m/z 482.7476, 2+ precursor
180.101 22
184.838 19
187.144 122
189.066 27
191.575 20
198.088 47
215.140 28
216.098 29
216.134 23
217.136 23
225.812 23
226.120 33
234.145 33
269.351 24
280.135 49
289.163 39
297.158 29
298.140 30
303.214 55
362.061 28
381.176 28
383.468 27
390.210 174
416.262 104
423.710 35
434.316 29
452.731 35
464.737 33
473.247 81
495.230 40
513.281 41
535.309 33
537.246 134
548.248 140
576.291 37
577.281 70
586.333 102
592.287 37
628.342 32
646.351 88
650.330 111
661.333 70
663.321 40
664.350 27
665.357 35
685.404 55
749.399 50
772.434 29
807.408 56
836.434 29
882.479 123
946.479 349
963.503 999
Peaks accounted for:
198.09: b2-H2O
216.10: b2
289.16: y2
297.16: b3-H2O
298.14: b3-NH3
390.21: y3
473.25: y4-CH4SO
537.25: y4
586.33: y5-CH4SO
650.33: y5
685.40: y6-CH4SO
749.40: y6
772.43: y7-CH4SO
836.43: y7
First choice: QSVLM(+15.99)TNR (0.99)
Modified residues: oxidation on M5 | Formula: C38H69N13O14S | Calculated mass: 963.4808 Da | Intensity explained: 24% | Backbone bonds with an ion: 6 of 7 | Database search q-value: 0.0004 | Organism: Saccharomyces cerevisiae | Order not shown by the fragments: N7-R8

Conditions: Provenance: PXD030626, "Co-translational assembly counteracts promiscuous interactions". Organism: Saccharomyces cerevisiae. Recorded for this sample: material: affinity pull-down eluate. Peptides were generated by digestion with trypsin. Note that the instrument was Orbitrap Fusion Lumos. Charge deconvolution was applied to those fragments whose charge was readable.